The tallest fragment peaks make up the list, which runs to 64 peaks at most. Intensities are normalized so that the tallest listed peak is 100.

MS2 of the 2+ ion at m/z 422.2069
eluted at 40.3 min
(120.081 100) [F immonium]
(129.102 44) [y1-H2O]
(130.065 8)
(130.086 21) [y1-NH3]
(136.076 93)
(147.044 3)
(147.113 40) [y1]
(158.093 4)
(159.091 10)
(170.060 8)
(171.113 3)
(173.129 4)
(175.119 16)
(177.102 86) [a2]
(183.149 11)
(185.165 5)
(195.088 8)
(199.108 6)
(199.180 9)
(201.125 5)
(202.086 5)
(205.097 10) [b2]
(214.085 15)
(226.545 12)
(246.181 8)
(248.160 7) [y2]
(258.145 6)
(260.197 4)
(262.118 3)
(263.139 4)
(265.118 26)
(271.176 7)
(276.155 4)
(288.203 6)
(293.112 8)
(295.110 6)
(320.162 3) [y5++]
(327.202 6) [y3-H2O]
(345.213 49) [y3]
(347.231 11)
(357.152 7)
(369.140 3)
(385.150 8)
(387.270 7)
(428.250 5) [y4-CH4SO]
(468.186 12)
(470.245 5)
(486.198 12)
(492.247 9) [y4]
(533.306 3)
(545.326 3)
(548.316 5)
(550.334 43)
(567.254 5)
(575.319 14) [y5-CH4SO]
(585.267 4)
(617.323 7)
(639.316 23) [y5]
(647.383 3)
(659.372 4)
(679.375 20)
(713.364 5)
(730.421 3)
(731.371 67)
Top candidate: GFFM[Oxidation]PTK 99%
Mods: oxidation on M4; Matched intensity: 43%; Cleavages seen: 5 of 6; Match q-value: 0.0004; From protein: Alcohol dehydrogenase, class IV (Ferpe_1132, H9UCJ0); Stretches of unproven order: G1-F2

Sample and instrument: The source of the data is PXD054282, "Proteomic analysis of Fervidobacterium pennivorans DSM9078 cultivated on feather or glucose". Source species: Fervidobacterium pennivorans DSM 9078. Sample details: strain: DSM 9078; genome: CP003260. Enzymatic digestion was performed using trypsin. Mass spectrometer used: Orbitrap Exploris 480.